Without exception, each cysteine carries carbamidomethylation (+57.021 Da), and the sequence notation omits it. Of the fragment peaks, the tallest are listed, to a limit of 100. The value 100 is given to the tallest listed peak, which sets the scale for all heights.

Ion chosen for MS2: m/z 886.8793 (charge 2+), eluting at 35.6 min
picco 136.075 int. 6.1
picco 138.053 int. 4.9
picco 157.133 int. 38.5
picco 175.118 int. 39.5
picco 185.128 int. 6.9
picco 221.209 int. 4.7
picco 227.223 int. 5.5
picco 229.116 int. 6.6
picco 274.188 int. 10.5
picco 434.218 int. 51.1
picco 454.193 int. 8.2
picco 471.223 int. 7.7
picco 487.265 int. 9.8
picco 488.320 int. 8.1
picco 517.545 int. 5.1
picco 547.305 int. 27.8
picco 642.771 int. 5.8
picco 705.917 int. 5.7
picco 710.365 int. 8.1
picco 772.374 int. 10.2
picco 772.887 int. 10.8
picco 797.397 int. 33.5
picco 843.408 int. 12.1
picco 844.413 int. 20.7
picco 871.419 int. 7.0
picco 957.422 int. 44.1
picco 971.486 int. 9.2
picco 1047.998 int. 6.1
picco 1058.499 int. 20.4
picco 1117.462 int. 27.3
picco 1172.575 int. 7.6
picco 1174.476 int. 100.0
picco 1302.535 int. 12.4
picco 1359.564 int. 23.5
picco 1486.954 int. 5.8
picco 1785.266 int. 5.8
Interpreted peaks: immonium Y at 136.08, a2 at 157.13, y1 at 175.12, b2 at 185.13, int LD at 229.12, y2 at 274.19, y3 at 434.22, b5-NH3 at 454.19, b5 at 471.22, y4 at 547.31, y10-H2O 2+ at 642.77, y5 at 710.37, y6 at 797.40, y7 at 957.42, y8 at 1117.46, y9 at 1174.48, y10 at 1302.54, y11 at 1359.56
Leading candidate: ALDNGQGCCSYLCVR, 0.99
PTMs: only the fixed ones
Formula: C70H113N23O25S3
Precursor mass error: +0.0 ppm
Matched intensity: 74%
Backbone bonds with an ion: 12 of 14
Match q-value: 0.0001
Protein match: Transmembrane protein (TGGT1_305810, S7VWD6)
Organism: Toxoplasma gondii

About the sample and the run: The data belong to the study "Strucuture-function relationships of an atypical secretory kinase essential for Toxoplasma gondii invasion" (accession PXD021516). The sample was obtained from Toxoplasma gondii GT1. RON4 immunoprecipitate run into SDS-PAGE gel, in-gel trypsin digestion, nanoLC (Easy nLC 1000, C18) on Q Exactive Plus Orbitrap. Proteolysis: trypsin. The spectra were recorded on Q Exactive Plus.